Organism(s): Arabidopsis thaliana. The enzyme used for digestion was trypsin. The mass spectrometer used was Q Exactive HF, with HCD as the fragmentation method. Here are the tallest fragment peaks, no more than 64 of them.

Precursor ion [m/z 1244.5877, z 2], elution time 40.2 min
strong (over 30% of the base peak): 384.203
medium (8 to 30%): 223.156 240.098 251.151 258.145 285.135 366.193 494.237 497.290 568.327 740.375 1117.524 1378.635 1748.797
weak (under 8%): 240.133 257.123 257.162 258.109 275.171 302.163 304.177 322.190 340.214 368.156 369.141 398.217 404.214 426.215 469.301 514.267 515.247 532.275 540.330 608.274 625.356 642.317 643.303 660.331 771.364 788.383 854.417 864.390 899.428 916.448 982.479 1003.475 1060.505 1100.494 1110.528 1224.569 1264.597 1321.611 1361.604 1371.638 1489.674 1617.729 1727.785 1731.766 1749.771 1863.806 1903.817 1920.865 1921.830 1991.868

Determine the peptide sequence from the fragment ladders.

Precursor record: m/z 1244.5877 | charge 2+ | neutral mass 2487.161 Da.

With water plus a proton (19.018) as the starting point, the y ladder from the C-terminus reads:
y2 275.171: +256.153 = a gap consistent with K + Q
y3 404.214: +129.043 = E
y4 532.275: +128.061 = Q
y5 660.331: +128.056 = Q
y6 788.383: +128.052 = Q
y7 916.448: +128.065 = Q
y8 1003.475: +87.027 = S
y9 1060.505: +57.030 = G
y10 1117.524: +57.019 = G
y11 1264.597: +147.073 = F
y12 1321.611: +57.014 = G
y13 1378.635: +57.024 = G
y? 1748.797: +370.162 = a gap, not read here
y? 1863.806: +115.009 = possibly D
y? 1991.868: +128.062 = a gap consistent with Q, or A + G
From: last y ion; to: whole peptide (MH+); difference: 496.30 = a gap, not read here

Starting from a proton (1.007), the b series reads from the N-terminus:
b? 384.203: +383.196 = a gap, not read here
b? 497.290: +113.087 = L/I
b? 568.327: +71.037 = A
b? 625.356: +57.029 = G
b? 740.375: +115.019 = possibly D
b? 854.417: +114.042 = N
b? 982.479: +128.062 = Q
b? 1110.528: +128.049 = Q
b? 1224.569: +114.041 = possibly N, or G + G
b? 1371.638: +147.069 = F

That gives [gap 383.196]LAG[gap 115.019]NQQGGFGGSQQQQE[gap 256.153]; these steps do not settle the rest. L stands for leucine or isoleucine, which have the same mass.

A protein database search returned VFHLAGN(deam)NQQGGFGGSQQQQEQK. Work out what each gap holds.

Gap 383.196 -> VFH (383.196)
Gap 115.019 -> N(deam) (115.027)
Gap 256.153 -> QK (256.154)
Its calculated mass is 2487.153 Da, and the precursor gives 2487.161.

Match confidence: 95%
Peak labels: {"275.171": "y(2) +QK", "404.214": "y(3) +E", "532.275": "y(4) +Q", "660.331": "y(5) +Q", "788.383": "y(6) +Q", "916.448": "y(7) +Q", "1003.475": "y(8) +S", "1060.505": "y(9) +G", "1117.524": "y(10) +G", "1264.597": "y(11) +F", "1321.611": "y(12) +G", "1378.635": "y(13) +G", "1748.797": "y(16) +NQQ", "1863.806": "y(17) +N(deam)", "1920.865": "y(18) +G", "1991.868": "y(19) +A", "384.203": "b(3) +VFH", "497.290": "b(4) +L", "568.327": "b(5) +A", "625.356": "b(6) +G", "740.375": "b(7) +N(deam)", "854.417": "b(8) +N", "982.479": "b(9) +Q", "1110.528": "b(10) +Q", "1224.569": "b(12) +GG", "1371.638": "b(13) +F", "257.162": "y(2)-18", "258.145": "y(2)-17", "514.267": "y(4)-18", "515.247": "y(4)-17", "642.317": "y(5)-18", "643.303": "y(5)-17", "771.364": "y(6)-17", "899.428": "y(7)-17", "1100.494": "y(10)-17", "1361.604": "y(13)-17", "1489.674": "y(14)-17", "1617.729": "y(15)-17", "1731.766": "y(16)-17", "1903.817": "y(18)-17", "366.193": "b(3)-18", "540.330": "a(5)", "223.156": "internal HL-28", "240.098": "internal QE-18", "251.151": "internal HL", "257.123": "internal QQ", "258.109": "internal QE", "285.135": "internal FH", "322.190": "internal HLA", "398.217": "internal FHL"}